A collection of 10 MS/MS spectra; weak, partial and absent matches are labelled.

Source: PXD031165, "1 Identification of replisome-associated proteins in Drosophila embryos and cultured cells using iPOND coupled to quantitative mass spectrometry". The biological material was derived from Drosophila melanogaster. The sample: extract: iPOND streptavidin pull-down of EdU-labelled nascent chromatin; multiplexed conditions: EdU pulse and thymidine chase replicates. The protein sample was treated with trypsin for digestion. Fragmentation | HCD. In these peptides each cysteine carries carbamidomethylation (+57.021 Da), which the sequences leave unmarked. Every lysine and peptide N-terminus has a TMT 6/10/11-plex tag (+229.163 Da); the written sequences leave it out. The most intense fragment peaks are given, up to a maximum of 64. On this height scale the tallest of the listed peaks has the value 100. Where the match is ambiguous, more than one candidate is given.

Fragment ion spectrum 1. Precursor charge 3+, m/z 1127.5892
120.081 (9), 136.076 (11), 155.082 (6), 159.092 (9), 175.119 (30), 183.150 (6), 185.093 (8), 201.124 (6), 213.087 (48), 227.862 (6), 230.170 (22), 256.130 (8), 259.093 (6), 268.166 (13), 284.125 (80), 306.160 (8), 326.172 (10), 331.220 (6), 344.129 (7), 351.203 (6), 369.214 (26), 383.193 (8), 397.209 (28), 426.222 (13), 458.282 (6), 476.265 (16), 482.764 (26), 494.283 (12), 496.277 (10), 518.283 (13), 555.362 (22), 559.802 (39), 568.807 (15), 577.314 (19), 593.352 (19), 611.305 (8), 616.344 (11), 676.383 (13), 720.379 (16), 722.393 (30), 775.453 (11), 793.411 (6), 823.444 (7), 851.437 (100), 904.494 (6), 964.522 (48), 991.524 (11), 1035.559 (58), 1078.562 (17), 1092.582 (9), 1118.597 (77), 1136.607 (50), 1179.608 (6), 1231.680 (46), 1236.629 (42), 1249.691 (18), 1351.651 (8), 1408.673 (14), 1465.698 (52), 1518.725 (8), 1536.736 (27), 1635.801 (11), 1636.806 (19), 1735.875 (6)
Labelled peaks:
  175.119 y1 +R
  306.160 y2 +M
  476.265 y4 +GL
  577.314 y5 +T
  676.383 y6 +V
  775.453 y7 +V
  904.494 y8 +E
  991.524 y9 +S
  1078.562 y10 +S
  1179.608 y11 +T
  1236.629 y12 +G
  1351.651 y13 +D
  1408.673 y14 +G
  1465.698 y15 +G
  1536.736 y16 +A
  1635.801 y17 +V
  331.220 b1 +T
  494.283 b2 +Y
  593.352 b3 +V
  722.393 b4 +E
  851.437 b5 +E
  964.522 b6 +L
  1035.559 b7 +A
  1136.607 b8 +T
  1249.691 b9 +L
  1518.725 y16-H2O
  1118.597 b8-H2O
  1231.680 b9-H2O
  823.444 a5
  185.093 internal PD-CO
  201.124 internal VT
  213.087 internal PD
  259.093 internal EE
  284.125 internal PDA
  326.172 internal LPD
  397.209 internal LPDA
  496.277 internal PDAIV
  136.076 imm(Y)
  230.170 intact tag
  1636.806 y17 13C
Best candidate: TYVEELATLPDAIVVAGGDGTSSEVVTGLMR via the M+1 peak - very strong, 99%
Elemental formula: C144[13C]4H244N35[15N]O51S
Matched intensity: 78%

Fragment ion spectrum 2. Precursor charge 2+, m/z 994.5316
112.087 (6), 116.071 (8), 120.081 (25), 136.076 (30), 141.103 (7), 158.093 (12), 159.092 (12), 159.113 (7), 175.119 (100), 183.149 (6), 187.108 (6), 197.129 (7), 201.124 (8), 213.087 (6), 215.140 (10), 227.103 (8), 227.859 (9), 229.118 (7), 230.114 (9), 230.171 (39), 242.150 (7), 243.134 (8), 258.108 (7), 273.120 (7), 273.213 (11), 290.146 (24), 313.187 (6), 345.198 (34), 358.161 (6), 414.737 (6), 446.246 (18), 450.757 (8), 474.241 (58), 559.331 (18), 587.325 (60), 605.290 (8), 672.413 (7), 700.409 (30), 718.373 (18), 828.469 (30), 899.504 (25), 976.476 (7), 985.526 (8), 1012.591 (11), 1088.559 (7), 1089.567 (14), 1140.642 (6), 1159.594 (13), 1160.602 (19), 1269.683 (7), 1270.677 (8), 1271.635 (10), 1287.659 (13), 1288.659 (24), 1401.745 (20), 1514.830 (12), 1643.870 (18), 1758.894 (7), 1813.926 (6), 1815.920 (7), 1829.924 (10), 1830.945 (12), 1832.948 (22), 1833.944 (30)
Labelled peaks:
  175.119 y1 +R
  290.146 y2 +D
  605.290 y5 +SVE
  718.373 y6 +I
  1088.559 y9 +LQE
  1159.594 y10 +A
  1287.659 y11 +Q
  345.198 b1 +D
  474.241 b2 +E
  587.325 b3 +L
  700.409 b4 +I
  828.469 b5 +Q
  899.504 b6 +A
  1012.591 b7 +L
  1140.642 b8 +Q
  1269.683 b9 +E
  158.093 y1-NH3
  273.120 y2-NH3
  446.246 a2
  559.331 a3
  672.413 a4
  985.526 parent-NH3²⁺
  159.113 internal SV-CO
  187.108 internal SV
  201.124 internal IS
  215.140 internal EL-CO
  229.118 internal VE
  230.114 internal QE-CO
  242.150 internal IQ
  243.134 internal EL
  258.108 internal QE
  313.187 internal IQA
  112.087 imm(R-NH3)
  230.171 intact tag
  1089.567 y9 13C
  1160.602 y10 13C
  1270.677 b9 13C
  1288.659 y11 13C
Best candidate: DELIQALQEISVEDR via the M+1 peak - very strong, 99%
Elemental formula: C82[13C]4H144N21[15N]O31
Matched intensity: 69%

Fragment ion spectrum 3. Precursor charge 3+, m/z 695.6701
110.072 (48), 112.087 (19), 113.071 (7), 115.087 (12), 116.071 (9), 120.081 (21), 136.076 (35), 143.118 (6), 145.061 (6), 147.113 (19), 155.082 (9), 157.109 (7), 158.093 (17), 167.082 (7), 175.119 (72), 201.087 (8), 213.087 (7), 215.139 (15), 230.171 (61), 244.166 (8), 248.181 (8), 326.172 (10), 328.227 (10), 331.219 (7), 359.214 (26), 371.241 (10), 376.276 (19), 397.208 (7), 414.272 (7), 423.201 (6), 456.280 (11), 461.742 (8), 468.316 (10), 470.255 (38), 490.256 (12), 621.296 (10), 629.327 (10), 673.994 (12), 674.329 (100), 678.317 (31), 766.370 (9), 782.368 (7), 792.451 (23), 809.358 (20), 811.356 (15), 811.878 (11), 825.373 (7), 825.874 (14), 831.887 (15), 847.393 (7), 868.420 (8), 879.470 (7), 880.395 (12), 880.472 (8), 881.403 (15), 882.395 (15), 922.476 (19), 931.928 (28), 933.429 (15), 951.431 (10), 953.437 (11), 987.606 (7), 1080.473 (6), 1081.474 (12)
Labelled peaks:
  175.119 y1 +R
  359.214 b1 +E
  490.256 b2 +M
  621.296 b3 +M
  678.317 b4 +G
  809.358 b5 +M
  880.395 b6 +A
  951.431 b7 +A
  1080.473 b8 +E
  157.109 y1-H2O
  158.093 y1-NH3
  933.429 b7-H2O
  331.219 a1
  112.087 imm(R-NH3)
  230.171 intact tag
  881.403 b6 13C
  1081.474 b8 13C
Best candidate: EMMGMAAEP(ox)GREELMR via the M+2 peak - weak, 45%; EMMGMAAEPGREELM(ox)R via the M+2 peak - weak, 40%
Taxon: Drosophila melanogaster

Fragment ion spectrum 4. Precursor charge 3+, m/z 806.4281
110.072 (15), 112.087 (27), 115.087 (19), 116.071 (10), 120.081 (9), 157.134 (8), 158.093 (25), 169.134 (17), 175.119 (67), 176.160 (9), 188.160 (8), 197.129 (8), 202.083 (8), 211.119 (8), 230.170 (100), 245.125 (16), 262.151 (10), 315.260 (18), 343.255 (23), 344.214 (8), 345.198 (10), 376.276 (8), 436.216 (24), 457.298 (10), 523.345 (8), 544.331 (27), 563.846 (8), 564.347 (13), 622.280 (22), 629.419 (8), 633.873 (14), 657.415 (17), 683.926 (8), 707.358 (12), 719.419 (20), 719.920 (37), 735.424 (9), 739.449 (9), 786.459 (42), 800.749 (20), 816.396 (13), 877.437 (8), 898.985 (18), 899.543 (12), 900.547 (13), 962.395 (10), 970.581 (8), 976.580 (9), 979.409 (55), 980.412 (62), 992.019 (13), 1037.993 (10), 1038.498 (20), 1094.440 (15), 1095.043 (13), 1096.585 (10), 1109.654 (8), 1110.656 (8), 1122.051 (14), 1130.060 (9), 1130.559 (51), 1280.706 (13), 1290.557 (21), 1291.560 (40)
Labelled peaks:
  175.119 y1 +R
  262.151 y2 +S
  739.449 y7
  344.214 b1 +N
  707.358 b4 +SFE
  158.093 y1-NH3
  245.125 y2-NH3
  112.087 imm(R-NH3)
  120.081 imm(F)
  230.170 intact tag
Best candidate: NSFEVTEDTATPRPAPVLSR via the M+1 peak - moderate, 80%; other - very weak, 20%

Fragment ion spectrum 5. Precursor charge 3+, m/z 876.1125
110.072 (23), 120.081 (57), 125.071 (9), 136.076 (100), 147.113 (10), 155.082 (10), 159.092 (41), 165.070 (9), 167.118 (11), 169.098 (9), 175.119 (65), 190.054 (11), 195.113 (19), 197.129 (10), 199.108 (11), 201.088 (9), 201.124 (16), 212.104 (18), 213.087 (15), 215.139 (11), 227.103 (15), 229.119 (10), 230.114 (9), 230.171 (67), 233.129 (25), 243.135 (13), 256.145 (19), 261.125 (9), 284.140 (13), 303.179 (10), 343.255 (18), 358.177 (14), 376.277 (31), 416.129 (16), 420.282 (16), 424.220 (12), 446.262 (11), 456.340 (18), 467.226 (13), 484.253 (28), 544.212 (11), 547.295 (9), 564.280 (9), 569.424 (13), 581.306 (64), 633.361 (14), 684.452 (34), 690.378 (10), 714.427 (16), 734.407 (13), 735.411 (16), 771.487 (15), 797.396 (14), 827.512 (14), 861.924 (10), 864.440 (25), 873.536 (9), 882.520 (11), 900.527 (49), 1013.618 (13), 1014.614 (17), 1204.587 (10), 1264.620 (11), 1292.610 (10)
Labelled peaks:
  175.119 y1 +R
  484.253 y4 +PPD
  581.306 y5 +P
  864.440 y7 +PW
  343.255 b1 +I
  456.340 b2 +I
  569.424 b3 +I
  684.452 b4 +D
  771.487 b5 +S
  900.527 b6 +E
  1013.618 b7 +I
  467.226 y4-NH3
  564.280 y5-NH3
  882.520 b6-H2O
  159.092 imm(W)
  230.171 intact tag
  1014.614 b7 13C
Best candidate: IIIDSEIM(ox)QEDDLPWPPPDR via the M+2 peak - very strong, 99%
Elemental formula: C114[13C]4H183N26[15N]O38S
Matched intensity: 40%
Taxon: Drosophila melanogaster

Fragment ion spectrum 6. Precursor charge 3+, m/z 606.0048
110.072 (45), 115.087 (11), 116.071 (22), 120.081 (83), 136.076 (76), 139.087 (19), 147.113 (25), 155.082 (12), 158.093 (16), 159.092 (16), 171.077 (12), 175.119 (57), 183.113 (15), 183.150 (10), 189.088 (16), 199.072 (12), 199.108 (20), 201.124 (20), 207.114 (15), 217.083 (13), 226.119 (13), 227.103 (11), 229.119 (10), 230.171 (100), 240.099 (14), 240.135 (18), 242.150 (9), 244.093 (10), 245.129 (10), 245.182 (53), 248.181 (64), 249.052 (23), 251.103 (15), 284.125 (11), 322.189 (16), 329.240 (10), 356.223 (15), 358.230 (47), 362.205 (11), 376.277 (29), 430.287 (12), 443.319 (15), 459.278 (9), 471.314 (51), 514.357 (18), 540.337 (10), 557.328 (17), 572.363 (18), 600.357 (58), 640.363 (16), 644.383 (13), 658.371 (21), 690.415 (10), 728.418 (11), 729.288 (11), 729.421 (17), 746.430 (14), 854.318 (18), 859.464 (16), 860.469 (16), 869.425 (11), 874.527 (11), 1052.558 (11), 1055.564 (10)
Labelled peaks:
  175.119 y1 +R
  859.464 y7
  358.230 b1 +Q
  471.314 b2 +L
  600.357 b3 +E
  728.418 b4 +Q
  158.093 y1-NH3
  1052.558 b7-NH3
  443.319 a2
  572.363 a3
  230.171 intact tag
  729.421 b4 13C
  860.469 y7 13C
Best candidate: QLEQQVNSELQLR via the M+2 peak - very strong, 99%
Elemental formula: C74[13C]4H133N22[15N]O26
Matched intensity: 31%
Taxon: Drosophila melanogaster

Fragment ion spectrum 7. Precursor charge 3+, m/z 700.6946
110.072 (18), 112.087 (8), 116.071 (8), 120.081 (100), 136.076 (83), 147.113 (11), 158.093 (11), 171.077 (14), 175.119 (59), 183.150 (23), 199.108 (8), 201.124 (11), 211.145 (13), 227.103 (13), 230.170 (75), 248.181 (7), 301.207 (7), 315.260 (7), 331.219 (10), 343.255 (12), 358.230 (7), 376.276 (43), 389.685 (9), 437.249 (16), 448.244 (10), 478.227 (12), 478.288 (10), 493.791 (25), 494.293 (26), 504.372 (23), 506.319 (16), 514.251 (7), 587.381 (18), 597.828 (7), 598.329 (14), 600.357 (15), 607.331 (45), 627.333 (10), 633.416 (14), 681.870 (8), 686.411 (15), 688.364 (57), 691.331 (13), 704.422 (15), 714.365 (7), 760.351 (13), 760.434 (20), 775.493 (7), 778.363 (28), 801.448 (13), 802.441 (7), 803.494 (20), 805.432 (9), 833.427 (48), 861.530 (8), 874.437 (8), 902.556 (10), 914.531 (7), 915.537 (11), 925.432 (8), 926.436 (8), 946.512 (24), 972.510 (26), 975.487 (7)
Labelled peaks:
  175.119 y1 +R
  478.227 y4 +STD
  688.364 y6 +PL
  801.448 y7 +I
  914.531 y8 +I
  301.207 b1 +A
  448.244 b2 +M(ox)
  691.331 b4 +QD
  778.363 b5 +S
  925.432 b6 +F
  158.093 y1-NH3
  627.333 b4-CH4SO
  714.365 b5-CH4SO
  760.351 b5-H2O
  514.251 internal PLSTD
  112.087 imm(R-NH3)
  120.081 imm(F)
  230.170 intact tag
  915.537 y8 13C
  926.436 b6 13C
Best candidate: AM(ox)QDSFTSAIIPLSTDR via the M+2 peak - very strong, 99%
Elemental formula: C87[13C]4H149N22[15N]O31S
Matched intensity: 38%
Taxon: Drosophila melanogaster

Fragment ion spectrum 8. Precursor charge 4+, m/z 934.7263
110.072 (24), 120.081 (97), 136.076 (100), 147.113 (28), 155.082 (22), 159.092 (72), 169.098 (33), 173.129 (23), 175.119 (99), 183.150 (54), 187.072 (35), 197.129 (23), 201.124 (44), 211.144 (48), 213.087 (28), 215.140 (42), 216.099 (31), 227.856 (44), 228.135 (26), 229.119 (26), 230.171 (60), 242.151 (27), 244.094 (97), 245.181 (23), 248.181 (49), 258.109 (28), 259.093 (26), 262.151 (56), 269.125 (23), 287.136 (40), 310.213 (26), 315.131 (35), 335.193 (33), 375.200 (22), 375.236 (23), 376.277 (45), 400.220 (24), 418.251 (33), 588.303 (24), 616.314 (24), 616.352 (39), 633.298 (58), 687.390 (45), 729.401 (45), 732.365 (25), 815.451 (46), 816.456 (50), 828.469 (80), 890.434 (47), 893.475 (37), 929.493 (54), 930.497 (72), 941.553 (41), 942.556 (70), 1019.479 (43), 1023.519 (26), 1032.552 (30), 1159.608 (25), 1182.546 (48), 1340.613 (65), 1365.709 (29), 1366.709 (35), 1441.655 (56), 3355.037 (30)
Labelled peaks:
  175.119 y1 +R
  262.151 y2 +S
  375.236 y3 +L
  893.475 y7
  418.251 b2 +ST
  616.352 b4 +PT
  687.390 b5 +A
  815.451 b6 +Q
  929.493 b7 +N
  258.109 internal DAA
  120.081 imm(F)
  159.092 imm(W)
  230.171 intact tag
  816.456 b6 13C
  930.497 b7 13C
Best candidate: STPTAQNPASWDAANLDISSITLQEFEEILSR via the M+2 peak - strong, 90%
Elemental formula: C160[13C]4H258N41[15N]O57
Matched intensity: 30%
Taxon: Drosophila melanogaster

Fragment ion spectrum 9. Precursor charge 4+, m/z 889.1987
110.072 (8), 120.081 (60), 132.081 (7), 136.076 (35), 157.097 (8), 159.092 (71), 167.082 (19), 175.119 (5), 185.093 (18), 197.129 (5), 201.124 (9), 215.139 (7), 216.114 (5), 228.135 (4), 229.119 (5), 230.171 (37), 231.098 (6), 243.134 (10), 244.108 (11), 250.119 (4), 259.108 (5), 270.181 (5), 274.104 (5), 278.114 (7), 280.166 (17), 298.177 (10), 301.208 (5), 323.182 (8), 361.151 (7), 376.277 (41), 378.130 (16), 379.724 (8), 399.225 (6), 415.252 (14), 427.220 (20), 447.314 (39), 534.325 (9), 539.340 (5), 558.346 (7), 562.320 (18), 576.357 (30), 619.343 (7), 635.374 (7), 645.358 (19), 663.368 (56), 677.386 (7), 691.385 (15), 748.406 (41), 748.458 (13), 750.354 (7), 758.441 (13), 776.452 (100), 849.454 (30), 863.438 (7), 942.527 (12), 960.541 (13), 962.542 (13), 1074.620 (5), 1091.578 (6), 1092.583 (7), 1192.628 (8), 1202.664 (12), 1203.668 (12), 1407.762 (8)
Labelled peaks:
  376.277 y1 +K
  447.314 y2 +A
  576.357 y3 +E
  691.385 y4 +D
  748.406 y5 +G
  849.454 y6 +T
  962.542 y7 +L
  1091.578 y8 +E
  1192.628 y9 +T
  301.208 b1 +A
  415.252 b2 +N
  562.320 b3 +F
  663.368 b4 +T
  776.452 b5 +L
  960.541 b7 +PS
  1202.664 b9 +LE
  558.346 y3-H2O
  280.166 y3-NH3²⁺
  645.358 b4-H2O
  758.441 b5-H2O
  942.527 b7-H2O
  534.325 a3
  635.374 a4
  748.458 a5
  157.097 internal PS-CO
  167.082 internal PS-H2O
  185.093 internal PS
  197.129 internal TL-H2O
  201.124 internal SL
  215.139 internal TL
  216.114 internal GW-CO
  228.135 internal IN
  229.119 internal DI
  231.098 internal TE
  243.134 internal LE
  244.108 internal GW
  250.119 internal NY-CO
  274.104 internal TGD
  278.114 internal NY
  298.177 internal LPS
  378.130 internal FDD
  399.225 internal TLPS
  427.220 internal PSLE
  120.081 imm(F)
  136.076 imm(Y)
  159.092 imm(W)
  230.171 intact tag
  1092.583 y8 13C
  1203.668 b9 13C
Best candidate: ANFTLPSLEFGWFDDINYTELTGDEAK via the M+2 peak - very strong, 98%
Elemental formula: C158[13C]8H241N33[15N]2O51
Matched intensity: 90%

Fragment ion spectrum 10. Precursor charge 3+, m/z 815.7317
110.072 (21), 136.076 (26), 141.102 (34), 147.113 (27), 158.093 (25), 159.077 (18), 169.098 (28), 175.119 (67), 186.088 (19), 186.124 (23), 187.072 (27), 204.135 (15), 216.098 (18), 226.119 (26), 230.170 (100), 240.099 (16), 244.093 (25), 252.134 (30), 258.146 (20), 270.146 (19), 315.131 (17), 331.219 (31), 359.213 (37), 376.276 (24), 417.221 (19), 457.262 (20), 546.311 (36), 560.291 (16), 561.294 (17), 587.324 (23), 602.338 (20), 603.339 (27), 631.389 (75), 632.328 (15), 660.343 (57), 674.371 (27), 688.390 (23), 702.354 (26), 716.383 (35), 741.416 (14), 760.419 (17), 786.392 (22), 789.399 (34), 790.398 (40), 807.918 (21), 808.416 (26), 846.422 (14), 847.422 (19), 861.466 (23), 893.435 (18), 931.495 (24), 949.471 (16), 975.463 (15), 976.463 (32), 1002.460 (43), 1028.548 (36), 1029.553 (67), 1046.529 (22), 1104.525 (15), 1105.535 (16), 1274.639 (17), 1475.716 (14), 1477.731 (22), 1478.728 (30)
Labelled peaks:
  175.119 y1 +R
  417.221 y5
  660.343 y8 +GSV
  931.495 y11 +ATV
  1028.548 y12 +P
  331.219 b1 +T
  546.311 b3 +SQ
  674.371 b4 +Q
  789.399 b5 +N(deam)
  846.422 b6 +G
  975.463 b7 +E
  158.093 y1-NH3
  186.088 internal AGG
  252.134 internal PAT-H2O
  258.146 internal TVG
  270.146 internal PAT
  315.131 internal GEQ
  230.170 intact tag
Best candidate: TSQQN(deam)GEQANEPATVGSVAGGGR - very strong, 98%
Elemental formula: C95[13C]4H162N31[15N]O40
Matched intensity: 34%
Taxon: Drosophila melanogaster